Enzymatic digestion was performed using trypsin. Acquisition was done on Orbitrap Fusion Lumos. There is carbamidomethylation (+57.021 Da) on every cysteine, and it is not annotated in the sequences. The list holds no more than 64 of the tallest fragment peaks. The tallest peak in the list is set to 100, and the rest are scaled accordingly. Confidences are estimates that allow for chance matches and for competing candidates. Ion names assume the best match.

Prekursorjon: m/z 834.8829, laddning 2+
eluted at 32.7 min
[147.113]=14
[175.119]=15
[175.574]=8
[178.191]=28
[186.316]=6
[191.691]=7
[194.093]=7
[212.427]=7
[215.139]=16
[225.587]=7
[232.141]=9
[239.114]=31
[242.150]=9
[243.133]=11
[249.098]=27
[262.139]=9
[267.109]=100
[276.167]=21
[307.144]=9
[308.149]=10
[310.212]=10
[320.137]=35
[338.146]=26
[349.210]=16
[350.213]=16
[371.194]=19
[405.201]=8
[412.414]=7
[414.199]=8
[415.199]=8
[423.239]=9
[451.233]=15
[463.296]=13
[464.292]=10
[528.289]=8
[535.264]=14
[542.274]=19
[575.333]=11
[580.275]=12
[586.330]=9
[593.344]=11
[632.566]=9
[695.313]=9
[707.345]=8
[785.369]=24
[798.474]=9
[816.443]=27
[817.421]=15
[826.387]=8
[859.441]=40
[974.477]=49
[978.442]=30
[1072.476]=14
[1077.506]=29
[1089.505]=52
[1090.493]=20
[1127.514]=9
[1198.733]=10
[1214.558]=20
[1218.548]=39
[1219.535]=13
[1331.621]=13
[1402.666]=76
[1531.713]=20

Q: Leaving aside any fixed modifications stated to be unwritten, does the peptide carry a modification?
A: Yep: deamidation on N6.

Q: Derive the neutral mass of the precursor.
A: A neutral mass of 1667.751 Da follows from (m/z − 1.00728) × 2.

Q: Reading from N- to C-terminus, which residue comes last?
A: The residue is arginine (R).

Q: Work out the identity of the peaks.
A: 175.119 y1 | 276.167 y2 | 405.201 y3 | 542.274 y4 | 859.441 y7 | 974.477 y8 | 1089.505 y9 | 1218.548 y10 | 1331.621 y11 | 1402.666 y12 | 1531.713 y13 | 267.109 b2 | 338.146 b3 | 451.233 b4 | 580.275 b5 | 695.313 b6 | 1127.514 b10 | 1072.476 y9-NH3 | 249.098 b2-H2O | 320.137 b3-H2O | 239.114 a2 | 423.239 a4 | 826.387 parent-NH3(2+) | 215.139 int LE-CO | 243.133 int LE

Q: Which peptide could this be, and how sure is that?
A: HEALEN(+0.98)DFAVHETR
Match confidence: 99%

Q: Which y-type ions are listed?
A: y1, y2, y3, y4, y7, y8, y9, y10, y11, y12 and y13.

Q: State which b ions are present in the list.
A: b2, b3, b4, b5, b6 and b10.

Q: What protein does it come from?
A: Spectrin alpha chain, erythrocytic 1 (SPTA1, P02549), residues 1861 to 1874.

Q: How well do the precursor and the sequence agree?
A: The calculated value is m/z 834.8843, and the resulting error is -1.6 ppm.